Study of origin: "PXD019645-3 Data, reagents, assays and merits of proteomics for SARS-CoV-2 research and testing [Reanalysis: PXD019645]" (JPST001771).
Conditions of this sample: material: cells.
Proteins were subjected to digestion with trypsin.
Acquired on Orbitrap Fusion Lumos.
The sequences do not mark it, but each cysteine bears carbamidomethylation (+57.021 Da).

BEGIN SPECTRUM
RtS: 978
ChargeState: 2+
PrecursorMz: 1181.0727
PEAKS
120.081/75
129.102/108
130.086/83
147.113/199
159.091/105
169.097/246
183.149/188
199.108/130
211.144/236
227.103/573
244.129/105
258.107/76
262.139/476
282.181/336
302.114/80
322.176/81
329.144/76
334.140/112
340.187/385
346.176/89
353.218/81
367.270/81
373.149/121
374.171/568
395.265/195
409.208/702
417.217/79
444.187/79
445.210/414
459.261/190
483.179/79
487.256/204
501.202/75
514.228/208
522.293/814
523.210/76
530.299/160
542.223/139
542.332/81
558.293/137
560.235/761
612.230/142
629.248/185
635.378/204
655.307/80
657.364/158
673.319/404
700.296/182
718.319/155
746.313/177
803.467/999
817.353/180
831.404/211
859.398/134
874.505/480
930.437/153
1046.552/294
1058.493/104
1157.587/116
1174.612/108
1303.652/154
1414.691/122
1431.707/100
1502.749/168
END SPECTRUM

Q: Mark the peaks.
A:
| m/z | ion |
|---|---|
| 147.113 | y1 +K |
| 262.139 | y2 +D |
| 409.208 | y3 +F |
| 522.293 | y4 +L |
| 635.378 | y5 +I |
| 803.467 | y7 +PA |
| 874.505 | y8 +A |
| 1046.552 | y10 +GD |
| 1174.612 | y11 +Q |
| 1303.652 | y12 +E |
| 1431.707 | y13 +Q |
| 1502.749 | y14 +A |
| 211.144 | b2 +LP |
| 340.187 | b3 +E |
| 487.256 | b4 +F |
| 558.293 | b5 +A |
| 673.319 | b6 +D |
| 859.398 | b7 +W |
| 930.437 | b8 +A |
| 1058.493 | b9 +Q |
| 129.102 | y1-H2O |
| 130.086 | y1-NH3 |
| 244.129 | y2-H2O |
| 1157.587 | y11-NH3 |
| 1414.691 | y13-NH3 |
| 322.176 | b3-H2O |
| 655.307 | b6-H2O |
| 183.149 | a2 |
| 459.261 | a4 |
| 530.299 | a5 |
| 831.404 | a7 |
| 169.097 | int(AP) |
| 199.108 | int(PE-CO) |
| 227.103 | int(PE) |
| 258.107 | int(QE) |
| 282.181 | int(PAI) |
| 302.114 | int(DW) |
| 329.144 | int(AQE) |
| 334.140 | int(FAD) |
| 353.218 | int(APAI) |
| 373.149 | int(ADW) |
| 374.171 | int(PEF) |
| 395.265 | int(PAIL) |
| 444.187 | int(ADWA) |
| 445.210 | int(PEFA) |
| 542.332 | int(PAILF) |
| 560.235 | int(PEFAD) |
| 657.364 | int(PAILFD) |
| 746.313 | int(PEFADW) |
| 120.081 | F immonium |
| 159.091 | W immonium |

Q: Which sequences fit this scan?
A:
1. LPEFADWAQEQGDAPAILFDK (confidence 99%)

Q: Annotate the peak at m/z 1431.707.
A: m/z 1431.707 is y13: the last 13 residues (QEQGDAPAILFDK), charge 1+.

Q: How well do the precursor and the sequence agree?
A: Theory gives m/z 1181.0735; the error is then -0.7 ppm.

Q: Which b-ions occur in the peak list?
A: b2, b3, b4, b5, b6, b7, b8 and b9.

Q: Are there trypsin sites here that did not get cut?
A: None were missed.